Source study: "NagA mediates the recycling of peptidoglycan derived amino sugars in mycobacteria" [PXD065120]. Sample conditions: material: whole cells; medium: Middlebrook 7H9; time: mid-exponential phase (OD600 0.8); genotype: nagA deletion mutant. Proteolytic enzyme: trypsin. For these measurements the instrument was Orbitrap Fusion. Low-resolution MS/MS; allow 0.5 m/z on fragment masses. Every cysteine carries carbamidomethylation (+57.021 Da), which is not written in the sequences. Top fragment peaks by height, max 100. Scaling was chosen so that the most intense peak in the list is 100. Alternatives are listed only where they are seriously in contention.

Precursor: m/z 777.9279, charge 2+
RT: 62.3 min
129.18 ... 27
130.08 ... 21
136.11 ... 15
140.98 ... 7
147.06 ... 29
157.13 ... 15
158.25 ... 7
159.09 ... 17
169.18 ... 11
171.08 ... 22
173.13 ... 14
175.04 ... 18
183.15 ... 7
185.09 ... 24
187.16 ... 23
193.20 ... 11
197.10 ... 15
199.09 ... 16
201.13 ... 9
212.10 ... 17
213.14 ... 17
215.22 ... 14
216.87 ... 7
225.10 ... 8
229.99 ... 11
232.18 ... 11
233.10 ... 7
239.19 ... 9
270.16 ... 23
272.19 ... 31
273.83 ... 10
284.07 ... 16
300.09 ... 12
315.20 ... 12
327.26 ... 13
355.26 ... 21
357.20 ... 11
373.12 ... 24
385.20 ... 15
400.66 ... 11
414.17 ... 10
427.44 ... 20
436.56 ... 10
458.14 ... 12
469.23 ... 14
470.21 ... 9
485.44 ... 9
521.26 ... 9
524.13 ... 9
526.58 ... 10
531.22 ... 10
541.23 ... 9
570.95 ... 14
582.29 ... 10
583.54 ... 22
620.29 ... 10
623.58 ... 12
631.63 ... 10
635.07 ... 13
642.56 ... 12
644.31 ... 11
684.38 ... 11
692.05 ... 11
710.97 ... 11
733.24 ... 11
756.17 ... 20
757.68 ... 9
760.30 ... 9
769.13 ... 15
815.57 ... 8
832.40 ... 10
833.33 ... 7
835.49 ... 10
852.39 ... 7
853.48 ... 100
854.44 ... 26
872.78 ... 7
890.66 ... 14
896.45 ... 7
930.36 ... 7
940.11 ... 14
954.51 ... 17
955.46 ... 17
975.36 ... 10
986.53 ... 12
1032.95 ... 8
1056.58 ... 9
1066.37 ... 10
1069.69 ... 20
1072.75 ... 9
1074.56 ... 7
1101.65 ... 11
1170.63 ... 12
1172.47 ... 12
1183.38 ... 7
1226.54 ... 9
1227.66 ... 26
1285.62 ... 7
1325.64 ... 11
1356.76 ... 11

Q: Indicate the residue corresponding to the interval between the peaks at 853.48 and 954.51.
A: A gap of 101.03 fits threonine (T), residue mass 101.05.

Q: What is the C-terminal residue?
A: Arginine, R.

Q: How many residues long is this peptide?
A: Residues: 16.

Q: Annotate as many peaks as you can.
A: 175.04 -> y1 +R | 272.19 -> y2 +P | 541.23 -> y5 +GVI | 853.48 -> y9 | 427.44 -> y9(2+) | 954.51 -> y10 +T | 1069.69 -> y11 +D | 1227.66 -> y13 +GT | 215.22 -> b2 +LT | 157.13 -> y1-18 | 835.49 -> y9-18 | 197.10 -> b2-18 | 684.38 -> b7-18 | 896.45 -> b10-17 | 187.16 -> a2 | 357.20 -> a4 | 385.20 -> b4 or y3 | 1170.63 -> y12 or b13 | 769.13 -> precursor-18(2+) | 854.44 -> y9 isotope

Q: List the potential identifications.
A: LTLGTDTPGGTGVIPR (99%)

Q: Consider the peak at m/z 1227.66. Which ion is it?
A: m/z 1227.66 is labelled y13, which refers to the last 13 residues (GTDTPGGTGVIPR), charge 1+.

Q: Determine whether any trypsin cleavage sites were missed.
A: Count: 0.

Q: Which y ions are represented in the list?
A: y1, y2, y5, y9, y10, y11 and y13.